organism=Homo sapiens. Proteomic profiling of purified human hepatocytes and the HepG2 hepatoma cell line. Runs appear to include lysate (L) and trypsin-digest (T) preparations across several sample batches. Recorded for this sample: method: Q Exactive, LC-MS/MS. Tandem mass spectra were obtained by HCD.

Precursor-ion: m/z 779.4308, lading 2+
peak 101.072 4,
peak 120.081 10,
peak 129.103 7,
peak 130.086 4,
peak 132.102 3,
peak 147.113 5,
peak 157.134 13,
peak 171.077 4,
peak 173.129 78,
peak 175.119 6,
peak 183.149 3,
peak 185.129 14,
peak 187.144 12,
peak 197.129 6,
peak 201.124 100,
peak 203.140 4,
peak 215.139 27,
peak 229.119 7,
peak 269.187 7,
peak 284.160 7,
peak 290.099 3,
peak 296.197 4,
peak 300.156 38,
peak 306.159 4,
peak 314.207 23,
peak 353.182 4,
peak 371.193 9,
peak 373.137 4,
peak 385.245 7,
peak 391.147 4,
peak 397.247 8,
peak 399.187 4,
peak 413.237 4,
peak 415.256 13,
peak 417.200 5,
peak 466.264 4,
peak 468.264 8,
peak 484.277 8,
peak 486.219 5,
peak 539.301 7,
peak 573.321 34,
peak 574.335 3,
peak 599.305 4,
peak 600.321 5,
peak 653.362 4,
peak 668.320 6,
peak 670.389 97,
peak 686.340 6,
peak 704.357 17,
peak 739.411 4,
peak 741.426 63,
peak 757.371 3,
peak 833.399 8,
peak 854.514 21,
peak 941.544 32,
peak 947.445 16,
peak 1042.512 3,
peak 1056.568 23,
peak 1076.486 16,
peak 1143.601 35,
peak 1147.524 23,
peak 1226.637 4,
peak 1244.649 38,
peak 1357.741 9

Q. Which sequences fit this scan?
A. {"SIITSDSLAPRVDAI": 0.99}

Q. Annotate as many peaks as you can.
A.
201.124,b2
670.389,y6
173.129,a2
741.426,y7
1244.649,y12
300.156,y3-H2O
1143.601,y11
941.544,y9
215.139,internal-IT
1056.568,y10
314.207,b3
854.514,y8
185.129,y2-H2O
415.256,b4
187.144,internal-IT-CO
1357.741,y13
397.247,b4-H2O
484.277,b5-H2O
197.129,internal-IT-H2O
686.340,b7-H2O
417.200,internal-ITSD
1226.637,y12-H2O
599.305,b6-H2O
296.197,b3-H2O
203.140,y2
391.147,internal-TSDS
653.362,y6-NH3
290.099,internal-SDS
132.102,y1

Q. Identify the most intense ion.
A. The m/z 201.124 peak is b2, meaning the first 2 residues (SI), charge 1+.

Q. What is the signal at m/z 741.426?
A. You are looking at y7 at m/z 741.426, which corresponds to the last 7 residues (APRVDAI), charge 1+.

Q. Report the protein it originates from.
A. Acyl-coenzyme A synthetase ACSM5, mitochondrial (ACSM5, Q6NUN0), residues 165 to 179.